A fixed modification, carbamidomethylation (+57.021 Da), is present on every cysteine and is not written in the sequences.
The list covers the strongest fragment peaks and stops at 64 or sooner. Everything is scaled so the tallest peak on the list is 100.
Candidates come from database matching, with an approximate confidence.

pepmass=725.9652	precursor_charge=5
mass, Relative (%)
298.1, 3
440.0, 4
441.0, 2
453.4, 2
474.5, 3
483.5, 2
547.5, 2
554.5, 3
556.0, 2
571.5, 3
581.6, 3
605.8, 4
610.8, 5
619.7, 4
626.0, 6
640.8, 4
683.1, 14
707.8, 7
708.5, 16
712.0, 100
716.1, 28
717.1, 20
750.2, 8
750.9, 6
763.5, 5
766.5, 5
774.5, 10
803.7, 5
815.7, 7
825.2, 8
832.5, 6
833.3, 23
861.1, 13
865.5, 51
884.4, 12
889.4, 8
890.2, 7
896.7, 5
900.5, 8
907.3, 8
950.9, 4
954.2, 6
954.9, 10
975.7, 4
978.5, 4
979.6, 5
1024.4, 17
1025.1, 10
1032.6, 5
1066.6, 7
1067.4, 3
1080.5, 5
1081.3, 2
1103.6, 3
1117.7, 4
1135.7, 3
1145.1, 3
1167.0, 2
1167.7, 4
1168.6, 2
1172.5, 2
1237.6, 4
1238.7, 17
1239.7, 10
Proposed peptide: APEAYPHPIYNNVLPHIDVFLENGYTKEEQK [90%]
Mods: none | Calculated monoisotopic mass: 3624.7889 Da | Error: +0.2 ppm | Intensity explained: 10% | Bond coverage: 5 of 30 | Order not shown by the fragments: A1-E3, A4-H7, P8-I9, Y10-L14, H16-K31
Peak labels:
| m/z | ion |
|---|---|
| 1024.4 | y17(2+) |
| 683.1 | y17(3+) |
| 884.4 | y22(3+) |
| 766.5 | b7 |
| 975.7 | y16(2+) |
| 298.1 | b3 |

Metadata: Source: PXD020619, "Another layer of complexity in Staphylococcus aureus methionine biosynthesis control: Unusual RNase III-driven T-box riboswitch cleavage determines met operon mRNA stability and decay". Taxon: Staphylococcus aureus subsp. aureus str. Newman. Recorded for this sample: strain: Newman; material: cells; medium: chemically defined medium without methionine; treatment: methionine addition after methionine deprivation; dose: 10 mM methionine. Proteolytic enzyme: trypsin. Fragment masses are of low resolution, good to about 0.5 m/z.